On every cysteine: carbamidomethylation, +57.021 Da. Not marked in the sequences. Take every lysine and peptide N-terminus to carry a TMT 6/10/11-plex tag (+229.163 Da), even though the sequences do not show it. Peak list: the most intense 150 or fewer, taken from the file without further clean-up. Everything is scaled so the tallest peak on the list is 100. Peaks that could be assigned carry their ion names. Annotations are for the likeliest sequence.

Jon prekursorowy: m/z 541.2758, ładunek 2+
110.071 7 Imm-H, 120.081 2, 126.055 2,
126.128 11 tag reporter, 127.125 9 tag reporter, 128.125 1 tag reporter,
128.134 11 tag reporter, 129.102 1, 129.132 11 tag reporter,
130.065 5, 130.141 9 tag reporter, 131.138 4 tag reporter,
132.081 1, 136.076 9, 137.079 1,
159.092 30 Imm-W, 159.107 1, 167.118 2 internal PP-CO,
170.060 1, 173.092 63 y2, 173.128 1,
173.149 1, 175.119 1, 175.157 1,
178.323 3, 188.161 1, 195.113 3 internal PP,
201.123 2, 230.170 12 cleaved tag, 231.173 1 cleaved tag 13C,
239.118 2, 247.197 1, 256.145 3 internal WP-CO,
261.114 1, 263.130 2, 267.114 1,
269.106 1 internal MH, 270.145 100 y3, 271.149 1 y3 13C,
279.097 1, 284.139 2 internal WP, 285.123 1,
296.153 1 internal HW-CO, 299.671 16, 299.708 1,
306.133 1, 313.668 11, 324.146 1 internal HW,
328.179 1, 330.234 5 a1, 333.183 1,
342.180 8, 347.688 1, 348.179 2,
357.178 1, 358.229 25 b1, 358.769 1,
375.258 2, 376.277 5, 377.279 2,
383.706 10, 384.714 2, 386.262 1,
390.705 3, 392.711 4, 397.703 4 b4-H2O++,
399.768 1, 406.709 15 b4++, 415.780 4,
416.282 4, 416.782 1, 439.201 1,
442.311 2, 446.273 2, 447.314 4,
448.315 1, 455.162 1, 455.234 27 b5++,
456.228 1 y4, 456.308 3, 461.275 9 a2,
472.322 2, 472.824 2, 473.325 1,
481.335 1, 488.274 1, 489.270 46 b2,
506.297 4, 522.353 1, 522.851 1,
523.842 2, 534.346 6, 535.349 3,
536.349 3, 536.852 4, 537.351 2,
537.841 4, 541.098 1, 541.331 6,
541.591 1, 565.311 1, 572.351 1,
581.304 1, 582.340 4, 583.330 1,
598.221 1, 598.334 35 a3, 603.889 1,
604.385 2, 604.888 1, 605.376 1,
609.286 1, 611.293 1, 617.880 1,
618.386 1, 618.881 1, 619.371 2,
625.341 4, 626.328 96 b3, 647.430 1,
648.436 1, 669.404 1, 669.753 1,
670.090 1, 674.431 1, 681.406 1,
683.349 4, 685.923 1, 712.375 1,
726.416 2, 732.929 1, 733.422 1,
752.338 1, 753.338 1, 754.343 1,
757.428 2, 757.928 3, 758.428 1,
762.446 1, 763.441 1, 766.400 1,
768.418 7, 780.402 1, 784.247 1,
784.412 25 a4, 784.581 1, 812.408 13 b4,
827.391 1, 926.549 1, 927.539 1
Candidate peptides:
1) QMHWPPG | fair, 80%
Neutral mass: 1080.537 Da

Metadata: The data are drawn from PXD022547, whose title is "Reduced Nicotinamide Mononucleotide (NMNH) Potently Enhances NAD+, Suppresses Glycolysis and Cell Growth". The sample was obtained from Homo sapiens. Sample details: material: cultured cells. Proteolysis: trypsin. These are HCD spectra acquired on Orbitrap Fusion Lumos.